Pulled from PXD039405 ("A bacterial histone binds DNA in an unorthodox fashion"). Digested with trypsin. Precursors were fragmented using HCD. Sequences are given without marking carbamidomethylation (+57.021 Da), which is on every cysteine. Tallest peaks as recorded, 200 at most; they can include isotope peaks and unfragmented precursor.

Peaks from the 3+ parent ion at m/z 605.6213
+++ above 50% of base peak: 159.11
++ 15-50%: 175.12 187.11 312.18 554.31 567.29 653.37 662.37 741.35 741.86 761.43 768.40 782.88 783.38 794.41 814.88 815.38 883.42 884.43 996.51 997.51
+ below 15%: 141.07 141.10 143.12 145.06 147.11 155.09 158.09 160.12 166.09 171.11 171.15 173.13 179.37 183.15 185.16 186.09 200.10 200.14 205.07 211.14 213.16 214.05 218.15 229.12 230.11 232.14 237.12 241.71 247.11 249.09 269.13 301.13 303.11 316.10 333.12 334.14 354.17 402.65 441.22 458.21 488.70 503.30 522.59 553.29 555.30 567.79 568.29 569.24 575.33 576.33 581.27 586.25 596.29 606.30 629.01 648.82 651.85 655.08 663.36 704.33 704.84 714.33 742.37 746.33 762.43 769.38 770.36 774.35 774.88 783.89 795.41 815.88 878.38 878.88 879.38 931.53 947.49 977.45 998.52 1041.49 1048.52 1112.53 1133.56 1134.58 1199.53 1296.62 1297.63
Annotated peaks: [(175.12, "y1"), (312.18, "y2"), (441.22, "y3"), (554.31, "y4"), (653.37, "y5"), (768.40, "y6"), (883.42, "y7"), (996.51, "y8"), (1133.56, "y9"), (567.29, "y9++"), (1296.62, "y10"), (648.82, "y10++"), (741.35, "y12++"), (814.88, "y13++"), (187.11, "b2"), (334.14, "b3"), (158.09, "y1-NH3"), (704.33, "y11-NH3++"), (782.88, "y13-CH4SO++"), (159.11, "a2"), (185.16, "int VL-CO"), (186.09, "int GQ"), (205.07, "int M[Oxidation]G"), (213.16, "int VL"), (229.12, "int LD"), (247.11, "int VM[Oxidation]"), (301.13, "int YH"), (333.12, "int M[Oxidation]GQ"), (160.12, "a2 M+1"), (555.30, "y4 M+1"), (567.79, "y9++ M+1"), (568.29, "y9++ M+2"), (741.86, "y12++ M+1"), (742.37, "y12++ M+2"), (783.38, "y13-CH4SO++ M+1"), (783.89, "y13-CH4SO++ M+2"), (815.38, "y13++ M+1"), (815.88, "y13++ M+2"), (884.43, "y7 M+1"), (997.51, "y8 M+1"), (998.52, "y8 M+2"), (1134.58, "y9 M+1"), (1297.63, "y10 M+1")]
Proposed sequence: SVM[Oxidation]GQYHLDDVLEHR
Probability correct: 0.99
Lower-ranked matches: none found
Molecular formula: C77H119N23O26S | Error: +0.2 ppm | Matched intensity: 68% | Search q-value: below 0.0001 | Precursor neutral mass: 1813.842 Da